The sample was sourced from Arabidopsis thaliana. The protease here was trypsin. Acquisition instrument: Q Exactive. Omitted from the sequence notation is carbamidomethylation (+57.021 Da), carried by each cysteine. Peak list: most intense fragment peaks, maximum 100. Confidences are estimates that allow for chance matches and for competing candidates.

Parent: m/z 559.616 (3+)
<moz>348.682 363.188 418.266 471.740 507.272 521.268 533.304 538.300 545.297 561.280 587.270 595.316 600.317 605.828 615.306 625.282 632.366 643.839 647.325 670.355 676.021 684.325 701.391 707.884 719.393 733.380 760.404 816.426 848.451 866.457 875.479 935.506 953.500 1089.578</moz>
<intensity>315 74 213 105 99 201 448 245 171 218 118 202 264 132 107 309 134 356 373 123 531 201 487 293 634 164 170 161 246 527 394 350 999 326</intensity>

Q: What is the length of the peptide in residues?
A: Number of residues: 15.

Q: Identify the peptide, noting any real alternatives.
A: DM(+15.99)KPHVSFSVDASLK, probability 0.99

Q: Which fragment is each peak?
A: 418.266 (y4); 632.366 (y6); 719.393 (y7); 866.457 (y8); 953.500 (y9); 595.316 (y11²⁺); 643.839 (y12²⁺); 707.884 (y13²⁺); 625.282 (b5); 701.391 (y7-H2O); 848.451 (y8-H2O); 561.280 (b5-CH4SO)